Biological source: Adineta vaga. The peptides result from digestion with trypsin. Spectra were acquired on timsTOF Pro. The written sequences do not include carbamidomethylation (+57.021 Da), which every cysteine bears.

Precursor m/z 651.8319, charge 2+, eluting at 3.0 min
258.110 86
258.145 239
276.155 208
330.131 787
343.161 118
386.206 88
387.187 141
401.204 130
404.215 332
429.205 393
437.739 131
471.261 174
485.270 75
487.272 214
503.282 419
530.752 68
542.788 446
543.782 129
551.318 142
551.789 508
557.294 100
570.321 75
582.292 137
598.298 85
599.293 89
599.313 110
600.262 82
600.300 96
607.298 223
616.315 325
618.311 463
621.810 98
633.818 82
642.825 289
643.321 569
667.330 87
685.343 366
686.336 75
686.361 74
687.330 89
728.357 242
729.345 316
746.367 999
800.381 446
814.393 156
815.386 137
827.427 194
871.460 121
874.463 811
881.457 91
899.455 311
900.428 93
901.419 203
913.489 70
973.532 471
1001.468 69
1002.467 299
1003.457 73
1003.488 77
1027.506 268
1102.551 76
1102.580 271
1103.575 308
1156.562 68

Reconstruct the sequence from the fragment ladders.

Converting the precursor at m/z 651.8319 (2+) to neutral mass gives 1301.649 Da.

y series, C-terminal residue first, counted from water plus a proton (19.018):
y2 276.155: +257.137 = perhaps E + K, or R + T (order unknown)
y3 404.215: +128.060 = Q
y4 503.282: +99.067 = V
y5 618.311: +115.029 = D
y6 746.367: +128.056 = Q
y7 874.463: +128.096 = K
y8 973.532: +99.069 = V
y9 1102.580: +129.048 = E
Last y ion to whole peptide (MH+): 200.08 = perhaps A + E (order unknown)

In the b series, reading runs from the N-terminus and begins at a proton (1.007):
b? 330.131: +329.124 = a gap that this step does not resolve
b? 429.205: +99.074 = V
b? 557.294: +128.089 = K
b? 685.343: +128.049 = Q
b? 800.381: +115.038 = D
b? 899.455: +99.074 = V
b? 1027.506: +128.051 = Q
b? 1156.562: +129.056 = E
Difference between MH+ less water and the last b ion: 128.08 = K

That gives [200.08 Da]EVKQDVQEK; these steps do not settle the rest.

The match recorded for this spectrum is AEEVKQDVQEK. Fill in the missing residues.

200.08: AE, 200.080 by calculation
Peptide mass: 1301.646 Da (calculated).

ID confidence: 99%
Assignments:
276.16 y2
404.22 y3
503.28 y4
618.31 y5
746.37 y6
874.46 y7
437.74 y7(2+)
973.53 y8
487.27 y8(2+)
1102.58 y9
551.79 y9(2+)
616.32 y10(2+)
330.13 b3
429.21 b4
557.29 b5
685.34 b6
800.38 b7
899.46 b8
1027.51 b9
1156.56 b10
258.15 y2-H2O
386.21 y3-H2O
387.19 y3-NH3
485.27 y4-H2O
600.30 y5-H2O
728.36 y6-H2O
729.35 y6-NH3
542.79 y9-H2O(2+)
607.30 y10-H2O(2+)
667.33 b6-H2O
401.20 a4
871.46 a8
642.83 prec-H2O(2+)
643.32 prec-NH3(2+)
258.11 int(QE)
343.16 int(QDV)
471.26 int(VKQD)
1103.58 y9 iso1